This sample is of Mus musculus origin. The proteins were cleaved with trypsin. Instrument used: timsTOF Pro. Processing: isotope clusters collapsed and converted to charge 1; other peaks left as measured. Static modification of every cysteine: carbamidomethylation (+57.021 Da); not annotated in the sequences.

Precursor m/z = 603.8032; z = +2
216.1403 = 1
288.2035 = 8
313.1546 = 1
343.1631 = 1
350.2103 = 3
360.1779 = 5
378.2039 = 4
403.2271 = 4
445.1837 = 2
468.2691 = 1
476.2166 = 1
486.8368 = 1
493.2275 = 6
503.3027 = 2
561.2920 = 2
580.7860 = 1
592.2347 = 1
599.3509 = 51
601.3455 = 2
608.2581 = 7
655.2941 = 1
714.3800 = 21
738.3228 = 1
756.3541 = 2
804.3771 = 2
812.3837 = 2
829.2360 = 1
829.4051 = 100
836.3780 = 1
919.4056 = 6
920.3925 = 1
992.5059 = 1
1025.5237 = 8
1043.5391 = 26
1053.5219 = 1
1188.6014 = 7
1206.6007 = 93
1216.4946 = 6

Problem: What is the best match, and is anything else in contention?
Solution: YK(hib)DDPVDLR
Estimated probability: 0.90
Could also be: -

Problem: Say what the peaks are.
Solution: 288.20 (y2); 350.21 (a2); 378.20 (b2); 403.23 (y3); 493.23 (b3); 599.35 (y5); 608.26 (b4); 714.38 (y6); 804.38 (b6); 812.38 (y7-NH3); 829.41 (y7); 919.41 (b7); 1025.52 (y8-H2O); 1043.54 (y8); 1206.60 (precursor)

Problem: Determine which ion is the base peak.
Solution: The signal at m/z 829.4051 corresponds to y7, namely the last 7 residues (DDPVDLR), charge 1+.